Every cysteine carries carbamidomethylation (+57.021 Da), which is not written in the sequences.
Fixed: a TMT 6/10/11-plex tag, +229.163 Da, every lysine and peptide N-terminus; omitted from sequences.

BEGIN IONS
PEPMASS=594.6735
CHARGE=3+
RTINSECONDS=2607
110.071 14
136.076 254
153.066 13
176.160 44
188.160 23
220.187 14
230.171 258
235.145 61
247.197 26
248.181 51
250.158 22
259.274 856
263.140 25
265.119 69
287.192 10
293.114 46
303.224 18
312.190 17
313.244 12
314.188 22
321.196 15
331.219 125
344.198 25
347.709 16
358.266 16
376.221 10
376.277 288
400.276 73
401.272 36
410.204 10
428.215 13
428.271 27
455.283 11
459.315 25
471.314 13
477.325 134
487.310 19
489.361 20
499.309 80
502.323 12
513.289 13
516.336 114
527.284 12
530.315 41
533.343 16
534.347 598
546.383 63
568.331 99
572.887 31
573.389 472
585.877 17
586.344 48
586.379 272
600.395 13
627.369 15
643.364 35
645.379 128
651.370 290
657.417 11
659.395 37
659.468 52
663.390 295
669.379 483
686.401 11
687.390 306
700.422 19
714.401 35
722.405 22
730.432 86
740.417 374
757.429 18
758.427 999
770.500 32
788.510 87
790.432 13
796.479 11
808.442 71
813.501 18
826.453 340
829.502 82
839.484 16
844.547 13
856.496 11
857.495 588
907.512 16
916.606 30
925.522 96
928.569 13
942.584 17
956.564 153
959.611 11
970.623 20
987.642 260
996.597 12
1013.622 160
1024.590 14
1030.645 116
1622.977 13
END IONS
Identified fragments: 376.277 y1 +K; 477.325 y2 +T; 534.347 y3 +G; 663.390 y4 +E; 826.453 y5 +Y; 925.522 y6 +V; 1024.590 y7 +V; 331.219 b1 +T; 428.271 b2 +P; 499.309 b3 +A; 586.344 b4 +S; 687.390 b5 +T; 758.427 b6 +A; 857.495 b7 +V; 956.564 b8 +V; 358.266 y1-H2O; 459.315 y2-H2O; 516.336 y3-H2O; 645.379 y4-H2O; 808.442 y5-H2O; 907.512 y6-H2O; 568.331 b4-H2O; 669.379 b5-H2O; 740.417 b6-H2O; 839.484 b7-H2O; 303.224 a1; 400.276 a2; 471.314 a3; 659.395 a5; 730.432 a6; 829.502 a7; 928.569 a8; 235.145 int. VY-CO; 263.140 int. VY; 265.119 int. YE-CO; 293.114 int. YE; 428.215 int. PASTA; 527.284 int. PASTAV; 136.076 immonium Y; 230.171 intact tag
Sequence: TPASTAVVYEGTK 99%
Modifications: only the fixed ones | Elemental formula: C74[13C]8H134N16[15N]2O25 | Calculated monoisotopic mass: 1780.9977 Da | Cleavages seen: 12 of 12 | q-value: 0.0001 | Protein: Surfactin synthase subunit 2 (srfAB, Q04747) | Residues: 478-490 | Taxon: Bacillus subtilis | Observed mass: 1780.999 Da

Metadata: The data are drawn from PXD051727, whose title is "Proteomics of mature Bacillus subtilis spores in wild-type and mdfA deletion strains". The origin of the sample is Bacillus subtilis PY79. Sample details: strain: PY79; material: mature spores; extract: high pH reversed-phase peptide fraction; fraction: 4. Proteins were subjected to digestion with trypsin. Instrument for these spectra: Orbitrap Fusion.